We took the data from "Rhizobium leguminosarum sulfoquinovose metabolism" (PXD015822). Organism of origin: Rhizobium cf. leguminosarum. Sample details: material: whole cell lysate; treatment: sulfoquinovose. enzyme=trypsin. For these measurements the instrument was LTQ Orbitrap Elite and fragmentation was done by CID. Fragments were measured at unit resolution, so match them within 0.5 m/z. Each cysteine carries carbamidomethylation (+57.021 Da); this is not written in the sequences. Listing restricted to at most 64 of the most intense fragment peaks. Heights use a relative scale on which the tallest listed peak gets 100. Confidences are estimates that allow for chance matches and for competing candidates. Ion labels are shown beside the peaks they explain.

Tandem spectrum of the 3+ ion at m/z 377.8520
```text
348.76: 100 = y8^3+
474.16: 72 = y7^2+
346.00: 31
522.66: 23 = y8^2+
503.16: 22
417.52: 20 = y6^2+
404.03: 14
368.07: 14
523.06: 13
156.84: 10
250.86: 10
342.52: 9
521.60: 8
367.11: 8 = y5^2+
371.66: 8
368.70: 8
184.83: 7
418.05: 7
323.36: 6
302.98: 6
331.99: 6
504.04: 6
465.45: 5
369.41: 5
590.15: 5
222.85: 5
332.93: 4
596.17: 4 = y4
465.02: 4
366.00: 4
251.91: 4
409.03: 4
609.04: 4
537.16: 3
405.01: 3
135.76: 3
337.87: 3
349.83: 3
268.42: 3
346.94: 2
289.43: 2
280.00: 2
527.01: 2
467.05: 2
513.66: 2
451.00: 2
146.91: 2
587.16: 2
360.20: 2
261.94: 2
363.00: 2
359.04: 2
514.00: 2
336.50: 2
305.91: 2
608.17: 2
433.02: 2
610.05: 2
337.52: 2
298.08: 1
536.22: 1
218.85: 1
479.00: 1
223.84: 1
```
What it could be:
1) SPLTHEEYR - very strong
Chemical formula: C49H74N14O17 | Error: -1.3 ppm | Share of listed intensity explained: 44% | Cleavages seen: 5 of 8 | Precursor neutral mass: 1130.534 Da